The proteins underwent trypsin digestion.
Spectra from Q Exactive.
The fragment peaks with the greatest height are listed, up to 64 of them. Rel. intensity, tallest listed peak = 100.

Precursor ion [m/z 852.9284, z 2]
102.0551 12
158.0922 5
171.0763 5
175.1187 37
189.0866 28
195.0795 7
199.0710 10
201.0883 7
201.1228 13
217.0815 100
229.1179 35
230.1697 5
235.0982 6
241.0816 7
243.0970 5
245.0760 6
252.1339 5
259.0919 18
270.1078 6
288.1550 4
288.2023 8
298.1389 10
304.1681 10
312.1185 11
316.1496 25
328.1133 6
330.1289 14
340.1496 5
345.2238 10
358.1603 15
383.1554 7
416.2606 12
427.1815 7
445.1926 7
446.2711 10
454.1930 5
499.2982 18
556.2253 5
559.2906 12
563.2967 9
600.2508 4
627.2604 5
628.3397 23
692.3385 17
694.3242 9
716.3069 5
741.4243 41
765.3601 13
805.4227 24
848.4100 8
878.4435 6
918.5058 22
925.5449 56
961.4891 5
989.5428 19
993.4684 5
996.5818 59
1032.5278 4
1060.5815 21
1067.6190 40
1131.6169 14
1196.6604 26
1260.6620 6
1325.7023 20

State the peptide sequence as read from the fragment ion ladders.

For precursor m/z 852.9284 and charge 2+: neutral mass 1703.842 Da.

y ladder (C-terminus first), start = water + proton (19.018):
y1 175.1187: +156.1009 = R
y2 288.2023: +113.0836 = L/I
y3 345.2238: +57.0215 = G
y4 416.2606: +71.0368 = A
y5 563.2967: +147.0361 = M(+15.99)
y6 692.3385: +129.0418 = E
y7 805.4227: +113.0842 = L/I
y8 918.5058: +113.0831 = L/I
y9 989.5428: +71.0370 = A
y10 1060.5815: +71.0387 = A
y11 1131.6169: +71.0354 = A
y12 1260.6620: +129.0451 = E
MH+ - last y ion: 444.19 = residues not identified by this step

b-ion ladder, read starting at the N-terminus, from a single proton (1.007):
b2 217.0815: +216.0742 = a gap (could be D + T, or E + S, in either order)
b3 316.1496: +99.0681 = V
b4 445.1926: +129.0430 = E
b ion 716.3069: +271.1143 = a gap (could be D + R, in either order)

These steps get as far as [216.0742]VEEAAALLEM(+15.99)AGLR, leaving the gaps open. L = Leu or Ile.

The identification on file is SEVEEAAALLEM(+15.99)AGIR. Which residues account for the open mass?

The gap of 216.0742 is SE, calculated 216.075.
Calculated mass 1703.840 Da; observed 1703.842 Da.

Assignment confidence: very high
What each peak is: 217.0815 b2; 996.5818 y10-CH4SO; 925.5449 y9-CH4SO; 741.4243 y7-CH4SO; 1067.6190 y11-CH4SO; 175.1187 y1; 229.1179 int. EV; 189.0866 a2; 1196.6604 y12-CH4SO; 316.1496 b3; 805.4227 y7; 628.3397 y6-CH4SO; 918.5058 y8; 1060.5815 y10; 1325.7023 y13-CH4SO; 989.5428 y9; 499.2982 y5-CH4SO; 259.0919 int. EE; 692.3385 y6; 358.1603 int. EVE; 1131.6169 y11; 330.1289 int. EEA; 201.1228 int. EV-CO; 416.2606 y4; 102.0551 imm(E); 312.1185 int. EEA-H2O; 298.1389 b3-H2O; 199.0710 b2-H2O; 345.2238 y3; 563.2967 y5; 288.2023 y2; 445.1926 b4; 241.0816 int. EE-H2O; 427.1815 b4-H2O; 201.0883 int. EA; 1260.6620 y12; 716.3069 b7; 556.2253 b5-H2O; 627.2604 b6-H2O; 340.1496 int. EVE-H2O; 158.0922 y1-NH3; 288.1550 a3